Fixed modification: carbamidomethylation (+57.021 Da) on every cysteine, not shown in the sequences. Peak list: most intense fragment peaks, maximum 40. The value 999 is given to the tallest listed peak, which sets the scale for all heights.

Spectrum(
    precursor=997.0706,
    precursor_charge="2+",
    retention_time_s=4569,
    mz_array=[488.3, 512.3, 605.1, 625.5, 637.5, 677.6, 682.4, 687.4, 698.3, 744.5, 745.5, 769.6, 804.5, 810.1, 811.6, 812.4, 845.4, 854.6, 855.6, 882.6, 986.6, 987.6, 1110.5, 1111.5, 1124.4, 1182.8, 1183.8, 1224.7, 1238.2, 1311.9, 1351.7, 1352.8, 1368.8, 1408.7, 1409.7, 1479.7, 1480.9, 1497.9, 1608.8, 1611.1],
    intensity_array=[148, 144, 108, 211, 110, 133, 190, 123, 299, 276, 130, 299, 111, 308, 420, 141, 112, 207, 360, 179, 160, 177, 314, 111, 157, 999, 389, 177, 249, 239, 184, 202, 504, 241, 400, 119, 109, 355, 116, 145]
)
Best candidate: VIAVIEGEPVNLIETLAGR
Chance of being right: 90%
Mods: none
Calculated mass: 1992.1255 Da
Mass error: +0.6 ppm
Cleavages seen: 6 of 18
Observed mass: 1992.127 Da
Residues whose order the peaks leave open: V1-V4, P9-V10, N11-R19
What each peak is:
  1182.8 y(11)+
  1368.8 y(13)+
  811.6 b(8)+
  1183.8 y(11)+ M+1
  855.6 y(16)++ or y(8)-NH3+
  1497.9 y(14)+
  1311.9 y(12)+
  625.5 b(6)+
  854.6 y(8)-H2O+
  682.4 b(7)+
  986.6 y(9)+
  1611.1 y(15)+
  812.4 b(8)+ M+1

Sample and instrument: The sample comes from Cutibacterium granulosum DSM 20700. The digest was prepared with trypsin. Acquired on Orbitrap Fusion Lumos with CID. Fragment m/z values are accurate only to about 0.5.